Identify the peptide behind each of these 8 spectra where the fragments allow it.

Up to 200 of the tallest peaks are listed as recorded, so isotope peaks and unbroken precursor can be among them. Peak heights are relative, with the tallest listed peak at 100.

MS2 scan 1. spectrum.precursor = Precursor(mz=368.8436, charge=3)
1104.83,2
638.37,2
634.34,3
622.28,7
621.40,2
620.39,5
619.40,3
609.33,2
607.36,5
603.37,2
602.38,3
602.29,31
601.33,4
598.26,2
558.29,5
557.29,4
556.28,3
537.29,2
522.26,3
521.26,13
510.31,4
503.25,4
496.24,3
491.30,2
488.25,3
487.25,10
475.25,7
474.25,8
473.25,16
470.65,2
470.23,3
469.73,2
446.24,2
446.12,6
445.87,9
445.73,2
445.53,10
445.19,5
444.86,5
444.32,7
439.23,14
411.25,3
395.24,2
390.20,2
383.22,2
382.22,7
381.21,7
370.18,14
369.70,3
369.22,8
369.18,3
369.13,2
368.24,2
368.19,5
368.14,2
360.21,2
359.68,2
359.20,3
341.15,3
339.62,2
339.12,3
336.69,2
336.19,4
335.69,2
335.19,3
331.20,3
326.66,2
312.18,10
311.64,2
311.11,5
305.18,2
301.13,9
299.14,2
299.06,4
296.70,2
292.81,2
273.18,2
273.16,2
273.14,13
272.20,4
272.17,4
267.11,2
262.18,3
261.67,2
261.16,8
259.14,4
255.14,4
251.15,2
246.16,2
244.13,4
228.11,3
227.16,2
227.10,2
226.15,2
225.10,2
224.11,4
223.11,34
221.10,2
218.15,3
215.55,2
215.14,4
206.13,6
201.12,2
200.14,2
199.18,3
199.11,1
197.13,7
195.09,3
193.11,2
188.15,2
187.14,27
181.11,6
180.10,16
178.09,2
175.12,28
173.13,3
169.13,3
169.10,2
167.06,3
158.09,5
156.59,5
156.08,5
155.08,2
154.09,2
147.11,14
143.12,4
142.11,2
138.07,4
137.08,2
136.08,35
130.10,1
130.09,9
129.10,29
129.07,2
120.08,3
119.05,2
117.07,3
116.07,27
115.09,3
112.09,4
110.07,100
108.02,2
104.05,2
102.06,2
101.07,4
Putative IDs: no confident match

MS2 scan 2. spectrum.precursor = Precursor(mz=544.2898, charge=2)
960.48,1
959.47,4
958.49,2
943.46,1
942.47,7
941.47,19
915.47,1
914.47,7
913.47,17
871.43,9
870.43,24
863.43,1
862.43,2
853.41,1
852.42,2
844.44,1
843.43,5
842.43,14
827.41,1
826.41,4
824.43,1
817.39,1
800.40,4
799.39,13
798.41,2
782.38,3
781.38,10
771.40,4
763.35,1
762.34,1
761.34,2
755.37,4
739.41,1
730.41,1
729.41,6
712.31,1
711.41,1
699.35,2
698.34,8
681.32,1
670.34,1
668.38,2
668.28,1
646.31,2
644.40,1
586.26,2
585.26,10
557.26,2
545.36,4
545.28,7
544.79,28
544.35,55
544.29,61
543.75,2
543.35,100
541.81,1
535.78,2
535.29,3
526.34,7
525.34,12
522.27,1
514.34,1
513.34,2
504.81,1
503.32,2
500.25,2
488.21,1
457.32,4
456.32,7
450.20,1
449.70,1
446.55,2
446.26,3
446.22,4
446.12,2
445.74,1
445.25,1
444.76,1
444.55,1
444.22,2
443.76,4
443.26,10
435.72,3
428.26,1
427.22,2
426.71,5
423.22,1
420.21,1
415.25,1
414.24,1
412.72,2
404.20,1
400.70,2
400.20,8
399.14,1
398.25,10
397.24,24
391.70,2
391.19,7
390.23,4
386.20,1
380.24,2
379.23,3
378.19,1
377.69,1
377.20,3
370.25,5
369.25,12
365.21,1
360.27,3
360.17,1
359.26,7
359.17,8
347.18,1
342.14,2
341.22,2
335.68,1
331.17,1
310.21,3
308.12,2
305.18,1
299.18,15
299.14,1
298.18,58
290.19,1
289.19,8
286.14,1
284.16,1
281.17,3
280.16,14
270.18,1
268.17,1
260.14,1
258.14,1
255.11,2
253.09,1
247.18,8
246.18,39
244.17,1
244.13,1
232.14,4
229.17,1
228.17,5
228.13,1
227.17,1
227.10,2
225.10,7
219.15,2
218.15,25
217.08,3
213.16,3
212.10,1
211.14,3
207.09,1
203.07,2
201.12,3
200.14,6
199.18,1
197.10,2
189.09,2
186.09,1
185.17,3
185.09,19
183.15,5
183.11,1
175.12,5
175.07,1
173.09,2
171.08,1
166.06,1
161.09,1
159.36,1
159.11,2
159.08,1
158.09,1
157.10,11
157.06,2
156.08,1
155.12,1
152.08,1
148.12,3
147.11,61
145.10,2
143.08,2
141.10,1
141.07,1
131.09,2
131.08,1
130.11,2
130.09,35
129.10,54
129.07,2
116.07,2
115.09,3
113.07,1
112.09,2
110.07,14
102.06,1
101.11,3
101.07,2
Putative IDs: {"KY[Phospho]AREIVK picked at isotope +1": "strong, 95%"}
Modifications: phosphorylation on Y2; Molecular formula: C46H80N13O15P
Peak assignments: y1+ (147.11) | y1-H2O+ (129.10) | y2+ (246.18) | b3+ (443.26) | y3+ (359.17) | y6-NH3+ (698.34) | a1+ (101.11) | y6-NH3+ isotope (699.35) | y7+ (958.49) | a3+ (415.25)

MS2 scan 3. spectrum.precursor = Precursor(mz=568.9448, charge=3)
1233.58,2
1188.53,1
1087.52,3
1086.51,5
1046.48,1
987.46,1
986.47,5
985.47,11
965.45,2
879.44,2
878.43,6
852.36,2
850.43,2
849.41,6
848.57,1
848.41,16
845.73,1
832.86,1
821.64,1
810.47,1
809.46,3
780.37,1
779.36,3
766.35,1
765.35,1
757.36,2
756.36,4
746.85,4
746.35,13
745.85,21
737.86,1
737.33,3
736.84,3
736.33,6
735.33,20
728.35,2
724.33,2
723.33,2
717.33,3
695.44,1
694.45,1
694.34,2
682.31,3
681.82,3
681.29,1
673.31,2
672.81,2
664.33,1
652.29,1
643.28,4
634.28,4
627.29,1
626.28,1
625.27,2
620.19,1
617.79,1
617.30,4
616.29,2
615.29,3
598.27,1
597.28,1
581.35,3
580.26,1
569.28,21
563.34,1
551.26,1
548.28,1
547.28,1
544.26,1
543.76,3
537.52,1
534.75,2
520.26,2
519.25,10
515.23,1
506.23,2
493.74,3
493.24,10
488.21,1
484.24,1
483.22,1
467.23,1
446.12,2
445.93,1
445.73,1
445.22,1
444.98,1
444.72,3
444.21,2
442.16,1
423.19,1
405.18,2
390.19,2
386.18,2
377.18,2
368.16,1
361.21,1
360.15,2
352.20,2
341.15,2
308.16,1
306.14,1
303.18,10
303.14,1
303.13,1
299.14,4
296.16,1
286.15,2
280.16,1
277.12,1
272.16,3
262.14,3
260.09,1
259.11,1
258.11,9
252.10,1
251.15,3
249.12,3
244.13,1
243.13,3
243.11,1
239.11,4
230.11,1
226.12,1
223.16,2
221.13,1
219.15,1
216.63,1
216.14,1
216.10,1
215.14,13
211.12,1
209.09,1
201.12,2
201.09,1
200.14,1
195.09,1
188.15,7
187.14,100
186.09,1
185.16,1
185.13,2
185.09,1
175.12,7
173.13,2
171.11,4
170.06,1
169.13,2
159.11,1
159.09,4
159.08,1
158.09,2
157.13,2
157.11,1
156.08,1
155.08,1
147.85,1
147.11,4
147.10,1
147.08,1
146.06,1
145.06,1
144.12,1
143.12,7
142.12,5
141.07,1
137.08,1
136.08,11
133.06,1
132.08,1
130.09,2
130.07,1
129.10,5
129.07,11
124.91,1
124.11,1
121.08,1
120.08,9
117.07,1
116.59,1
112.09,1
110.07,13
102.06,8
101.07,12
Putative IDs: {"DVKSSNILLTESY[Phospho]R": "strong, 90%"}
Modifications: phosphorylation on Y13; Molecular formula: C70H118N19O28P
Peak assignments: a2+ (187.14) | y12++ (745.85) | y5+ (735.33) | y6+ (848.41) | b2+ (215.14) | y1+ (175.12) | y5+ isotope (736.33) | y4+ (634.28) | y4-NH3+ (617.30) | y5-H2O+ (717.33) | y11++ (681.82)

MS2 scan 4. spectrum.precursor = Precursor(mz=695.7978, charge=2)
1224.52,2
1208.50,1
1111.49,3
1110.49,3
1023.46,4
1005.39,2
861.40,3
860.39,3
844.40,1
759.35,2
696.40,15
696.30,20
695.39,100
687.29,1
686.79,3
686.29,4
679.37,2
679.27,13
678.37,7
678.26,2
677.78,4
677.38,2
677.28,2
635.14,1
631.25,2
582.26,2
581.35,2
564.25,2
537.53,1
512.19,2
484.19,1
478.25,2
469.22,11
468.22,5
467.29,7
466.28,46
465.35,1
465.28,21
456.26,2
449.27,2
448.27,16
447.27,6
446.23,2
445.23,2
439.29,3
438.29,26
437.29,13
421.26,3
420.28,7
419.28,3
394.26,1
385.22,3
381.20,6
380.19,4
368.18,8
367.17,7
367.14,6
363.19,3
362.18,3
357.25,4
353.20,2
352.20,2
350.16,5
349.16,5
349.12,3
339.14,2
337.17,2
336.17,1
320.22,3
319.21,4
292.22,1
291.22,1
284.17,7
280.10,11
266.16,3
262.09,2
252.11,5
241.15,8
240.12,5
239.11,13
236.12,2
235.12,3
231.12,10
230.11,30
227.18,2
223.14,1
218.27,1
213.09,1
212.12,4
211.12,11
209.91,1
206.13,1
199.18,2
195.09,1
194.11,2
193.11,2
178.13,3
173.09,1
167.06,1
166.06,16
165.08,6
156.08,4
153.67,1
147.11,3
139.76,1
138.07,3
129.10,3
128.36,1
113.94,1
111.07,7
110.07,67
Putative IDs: unassigned

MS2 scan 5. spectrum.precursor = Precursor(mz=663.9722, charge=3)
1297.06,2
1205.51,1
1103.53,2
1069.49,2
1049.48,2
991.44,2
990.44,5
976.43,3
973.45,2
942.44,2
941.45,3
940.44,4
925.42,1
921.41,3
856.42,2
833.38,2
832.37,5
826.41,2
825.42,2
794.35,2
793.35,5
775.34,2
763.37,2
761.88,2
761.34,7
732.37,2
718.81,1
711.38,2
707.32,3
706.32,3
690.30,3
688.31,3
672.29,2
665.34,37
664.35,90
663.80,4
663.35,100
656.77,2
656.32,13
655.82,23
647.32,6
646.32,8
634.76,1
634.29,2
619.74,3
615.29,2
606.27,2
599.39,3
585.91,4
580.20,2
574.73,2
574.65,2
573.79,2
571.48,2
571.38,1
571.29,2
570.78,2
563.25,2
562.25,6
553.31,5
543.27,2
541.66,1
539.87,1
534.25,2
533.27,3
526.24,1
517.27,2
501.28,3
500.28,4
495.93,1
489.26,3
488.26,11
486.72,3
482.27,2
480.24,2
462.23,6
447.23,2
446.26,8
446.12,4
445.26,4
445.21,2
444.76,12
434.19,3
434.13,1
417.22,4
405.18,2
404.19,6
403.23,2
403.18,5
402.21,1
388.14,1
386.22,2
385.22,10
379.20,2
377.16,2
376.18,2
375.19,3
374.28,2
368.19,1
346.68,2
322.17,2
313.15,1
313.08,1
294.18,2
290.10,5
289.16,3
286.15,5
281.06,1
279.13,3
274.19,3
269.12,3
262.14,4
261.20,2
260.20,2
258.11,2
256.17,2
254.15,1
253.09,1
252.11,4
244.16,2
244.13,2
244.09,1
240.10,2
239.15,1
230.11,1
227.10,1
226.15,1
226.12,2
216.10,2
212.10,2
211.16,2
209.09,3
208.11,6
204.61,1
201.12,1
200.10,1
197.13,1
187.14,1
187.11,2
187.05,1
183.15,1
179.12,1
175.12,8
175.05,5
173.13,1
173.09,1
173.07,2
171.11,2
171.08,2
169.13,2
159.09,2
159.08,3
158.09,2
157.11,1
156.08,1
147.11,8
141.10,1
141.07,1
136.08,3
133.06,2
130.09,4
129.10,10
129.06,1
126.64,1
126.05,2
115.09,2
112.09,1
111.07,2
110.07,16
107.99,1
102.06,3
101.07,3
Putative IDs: no reliable match

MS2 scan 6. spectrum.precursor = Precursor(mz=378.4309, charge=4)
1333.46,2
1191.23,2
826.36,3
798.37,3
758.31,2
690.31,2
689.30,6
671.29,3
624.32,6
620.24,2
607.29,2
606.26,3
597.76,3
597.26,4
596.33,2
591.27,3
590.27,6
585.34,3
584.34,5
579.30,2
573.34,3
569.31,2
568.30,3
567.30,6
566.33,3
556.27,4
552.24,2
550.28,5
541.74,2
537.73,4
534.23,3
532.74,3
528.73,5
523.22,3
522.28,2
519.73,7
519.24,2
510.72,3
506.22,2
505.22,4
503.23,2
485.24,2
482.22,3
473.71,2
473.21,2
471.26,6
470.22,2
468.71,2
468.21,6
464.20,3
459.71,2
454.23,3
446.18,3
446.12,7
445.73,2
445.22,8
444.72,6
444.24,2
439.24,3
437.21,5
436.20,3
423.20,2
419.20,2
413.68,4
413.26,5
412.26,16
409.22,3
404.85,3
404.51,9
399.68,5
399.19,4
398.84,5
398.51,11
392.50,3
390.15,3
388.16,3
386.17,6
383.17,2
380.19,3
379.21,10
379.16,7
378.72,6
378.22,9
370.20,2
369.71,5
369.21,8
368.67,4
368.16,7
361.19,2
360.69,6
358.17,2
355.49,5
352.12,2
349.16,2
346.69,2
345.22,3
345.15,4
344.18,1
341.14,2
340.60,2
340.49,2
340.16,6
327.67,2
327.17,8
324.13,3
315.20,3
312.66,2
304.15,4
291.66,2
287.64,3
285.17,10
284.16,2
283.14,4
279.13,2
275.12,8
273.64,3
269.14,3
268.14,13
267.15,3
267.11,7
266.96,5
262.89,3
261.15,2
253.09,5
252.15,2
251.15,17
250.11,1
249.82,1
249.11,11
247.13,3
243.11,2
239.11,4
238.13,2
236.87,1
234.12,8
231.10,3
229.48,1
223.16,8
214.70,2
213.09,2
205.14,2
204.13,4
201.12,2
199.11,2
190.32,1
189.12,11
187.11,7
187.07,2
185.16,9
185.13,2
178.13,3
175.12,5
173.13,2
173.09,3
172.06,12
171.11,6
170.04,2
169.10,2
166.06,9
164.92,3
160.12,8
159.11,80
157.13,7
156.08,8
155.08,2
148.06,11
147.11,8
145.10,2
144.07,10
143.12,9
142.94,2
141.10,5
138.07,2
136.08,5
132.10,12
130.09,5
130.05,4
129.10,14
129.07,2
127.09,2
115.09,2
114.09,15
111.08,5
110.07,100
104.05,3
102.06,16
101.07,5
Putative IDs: no confident match

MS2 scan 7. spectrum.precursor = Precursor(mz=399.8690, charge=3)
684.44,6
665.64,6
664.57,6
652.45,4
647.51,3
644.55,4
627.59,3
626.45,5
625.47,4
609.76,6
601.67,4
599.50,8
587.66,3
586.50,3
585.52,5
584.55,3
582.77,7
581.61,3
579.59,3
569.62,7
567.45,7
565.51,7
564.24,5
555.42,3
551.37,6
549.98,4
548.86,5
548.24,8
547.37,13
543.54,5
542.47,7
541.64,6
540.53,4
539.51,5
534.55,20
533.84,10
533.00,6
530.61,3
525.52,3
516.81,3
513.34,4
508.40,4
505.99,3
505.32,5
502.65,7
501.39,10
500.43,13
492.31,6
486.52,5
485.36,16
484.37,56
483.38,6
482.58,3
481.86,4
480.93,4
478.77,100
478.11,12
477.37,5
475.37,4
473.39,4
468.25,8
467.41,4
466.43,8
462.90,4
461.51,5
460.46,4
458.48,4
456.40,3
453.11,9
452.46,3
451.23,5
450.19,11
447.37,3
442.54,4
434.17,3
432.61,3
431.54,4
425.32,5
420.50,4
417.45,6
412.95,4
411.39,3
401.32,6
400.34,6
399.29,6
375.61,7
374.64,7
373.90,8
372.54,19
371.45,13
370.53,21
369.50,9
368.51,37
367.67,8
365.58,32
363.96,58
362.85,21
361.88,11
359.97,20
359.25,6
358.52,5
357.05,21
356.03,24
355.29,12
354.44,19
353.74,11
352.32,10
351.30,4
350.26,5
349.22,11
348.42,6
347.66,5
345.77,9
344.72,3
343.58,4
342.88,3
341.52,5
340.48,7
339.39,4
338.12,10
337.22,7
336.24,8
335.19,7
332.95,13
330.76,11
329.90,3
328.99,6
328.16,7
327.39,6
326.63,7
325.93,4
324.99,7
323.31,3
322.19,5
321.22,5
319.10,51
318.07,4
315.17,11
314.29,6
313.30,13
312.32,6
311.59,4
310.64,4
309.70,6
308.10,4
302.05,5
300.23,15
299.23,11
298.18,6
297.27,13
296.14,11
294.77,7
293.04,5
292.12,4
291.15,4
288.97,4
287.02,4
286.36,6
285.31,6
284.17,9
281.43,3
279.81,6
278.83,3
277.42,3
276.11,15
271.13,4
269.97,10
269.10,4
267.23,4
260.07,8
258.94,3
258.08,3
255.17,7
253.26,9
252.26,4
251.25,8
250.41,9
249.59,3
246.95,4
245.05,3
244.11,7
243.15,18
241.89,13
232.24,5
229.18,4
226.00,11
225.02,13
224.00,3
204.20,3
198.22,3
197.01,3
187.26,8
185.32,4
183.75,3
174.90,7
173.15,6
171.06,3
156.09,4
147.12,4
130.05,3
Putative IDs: {"[Acetyl]-KALY[Phospho]NEIPK": "moderate, 80%"}
Peak assignments: y7++ (478.77)

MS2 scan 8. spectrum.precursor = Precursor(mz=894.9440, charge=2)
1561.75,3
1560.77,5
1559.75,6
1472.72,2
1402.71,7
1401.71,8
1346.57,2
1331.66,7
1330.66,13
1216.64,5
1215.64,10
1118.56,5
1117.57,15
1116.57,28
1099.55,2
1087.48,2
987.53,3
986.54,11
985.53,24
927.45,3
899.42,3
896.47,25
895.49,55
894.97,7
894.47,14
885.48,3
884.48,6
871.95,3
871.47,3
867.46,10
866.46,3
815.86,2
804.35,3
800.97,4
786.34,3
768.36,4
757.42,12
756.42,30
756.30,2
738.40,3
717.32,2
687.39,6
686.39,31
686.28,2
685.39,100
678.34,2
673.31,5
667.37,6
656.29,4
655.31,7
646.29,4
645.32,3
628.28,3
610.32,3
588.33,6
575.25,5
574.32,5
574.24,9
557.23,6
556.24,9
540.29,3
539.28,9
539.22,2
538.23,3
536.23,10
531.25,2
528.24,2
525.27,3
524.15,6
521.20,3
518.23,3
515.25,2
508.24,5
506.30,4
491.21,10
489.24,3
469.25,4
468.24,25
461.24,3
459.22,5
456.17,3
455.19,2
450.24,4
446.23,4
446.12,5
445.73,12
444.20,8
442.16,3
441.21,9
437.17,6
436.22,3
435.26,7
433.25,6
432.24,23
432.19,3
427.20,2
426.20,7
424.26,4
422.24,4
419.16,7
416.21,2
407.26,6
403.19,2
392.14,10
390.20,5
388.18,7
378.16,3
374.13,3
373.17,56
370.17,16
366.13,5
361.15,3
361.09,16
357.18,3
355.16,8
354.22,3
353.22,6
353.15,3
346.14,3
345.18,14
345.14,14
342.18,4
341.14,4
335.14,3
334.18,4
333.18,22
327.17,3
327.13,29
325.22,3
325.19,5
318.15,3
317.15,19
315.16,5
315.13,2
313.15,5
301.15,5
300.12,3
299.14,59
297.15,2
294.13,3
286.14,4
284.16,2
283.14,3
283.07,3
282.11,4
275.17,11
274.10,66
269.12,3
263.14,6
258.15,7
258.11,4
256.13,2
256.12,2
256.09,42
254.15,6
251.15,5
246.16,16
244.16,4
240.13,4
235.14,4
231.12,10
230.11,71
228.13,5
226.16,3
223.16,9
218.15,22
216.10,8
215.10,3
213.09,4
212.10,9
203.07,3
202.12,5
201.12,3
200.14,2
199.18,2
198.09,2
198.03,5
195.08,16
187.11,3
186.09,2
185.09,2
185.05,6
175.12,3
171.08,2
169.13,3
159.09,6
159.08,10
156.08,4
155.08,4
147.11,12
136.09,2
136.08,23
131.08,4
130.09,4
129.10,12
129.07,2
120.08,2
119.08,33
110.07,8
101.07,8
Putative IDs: {"EKSLDVLT[Phospho]FGEKDVK picked at isotope +1": "very strong, 99%"}
Modifications: phosphorylation on T8; Molecular formula: C76H127N18O29P
Peak assignments: a2+ (230.11) | b3-H2O+ (327.13) | y9+ (1116.57) | a3+ (317.15) | y3+ (361.09) | y2+ (246.16) | b3+ (345.18) | y11+ (1330.66) | y1+ (147.11) | y1-H2O+ (129.10) | y10+ (1215.64) | b5-NH3+ (556.24) | b4-NH3+ (441.21) | b6-NH3+ (655.31) | y11+ isotope (1331.66) | b2+ (258.15) | y10+ isotope (1216.64) | b6-NH3+ isotope (656.29) | b7-NH3+ (768.36) | b2-H2O+ (240.13) | y4+ (489.24) | b4-NH3+ isotope (442.16)

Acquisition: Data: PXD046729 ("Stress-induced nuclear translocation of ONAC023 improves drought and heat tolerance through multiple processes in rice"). Sample from Oryza sativa. Tandem mass spectra were obtained on LTQ Orbitrap Velos. Fragment masses are of low resolution, good to about 0.5 m/z.